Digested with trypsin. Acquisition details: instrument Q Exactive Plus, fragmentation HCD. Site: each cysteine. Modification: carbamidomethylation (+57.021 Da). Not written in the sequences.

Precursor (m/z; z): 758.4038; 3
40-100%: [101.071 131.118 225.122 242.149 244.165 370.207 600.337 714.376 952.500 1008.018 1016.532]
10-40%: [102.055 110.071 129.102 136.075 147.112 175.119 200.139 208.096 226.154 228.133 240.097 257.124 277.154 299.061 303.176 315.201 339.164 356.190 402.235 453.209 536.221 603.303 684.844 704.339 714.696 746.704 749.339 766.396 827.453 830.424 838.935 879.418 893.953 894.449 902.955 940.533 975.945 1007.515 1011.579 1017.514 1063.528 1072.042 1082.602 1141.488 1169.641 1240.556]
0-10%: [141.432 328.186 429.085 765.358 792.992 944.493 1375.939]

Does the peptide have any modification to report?
No, none to report.

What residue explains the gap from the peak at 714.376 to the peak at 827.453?
They sit 113.077 apart, and that matches leucine or isoleucine (L/I) (residue mass 113.084).

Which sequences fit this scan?
LQQVQQQNHSAALLNPTSAPK, probability 99%

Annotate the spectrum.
{"101.071": "immonium Q", "110.071": "immonium H", "129.102": "y(1)-H2O", "147.112": "y(1)", "200.139": "int QV-CO", "225.122": "b(2)-NH3", "226.154": "y(2)-H2O", "228.133": "int QV", "242.149": "b(2)", "244.165": "y(2)", "257.124": "int QQ", "315.201": "y(3)", "356.190": "int QQV", "370.207": "b(3)", "402.235": "y(4)", "600.337": "y(6)", "714.376": "y(7)", "766.396": "y(15)-NH3(2+)", "827.453": "y(8)", "830.424": "y(16)-NH3(2+)", "838.935": "y(16)(2+)", "893.953": "y(17)-H2O(2+)", "894.449": "y(17)-NH3(2+)", "902.955": "y(17)(2+)", "940.533": "y(9)", "952.500": "y(18)(2+)", "1007.515": "y(19)-H2O(2+)", "1008.018": "y(19)-NH3(2+)", "1011.579": "y(10)", "1016.532": "y(19)(2+)", "1072.042": "y(20)-NH3(2+)", "1082.602": "y(11)", "1169.641": "y(12)"}

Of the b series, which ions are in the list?
b2 and b3.

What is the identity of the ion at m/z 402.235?
For m/z 402.235, the assignment is y(4): the last 4 residues (SAPK), charge 1+.

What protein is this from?
NOT2/NOT3/NOT5 C-terminal domain-containing protein (AXG93_1299s1050, A0A176WQA9), residues 571 to 591; the same sequence is also encoded elsewhere (other genes: 1).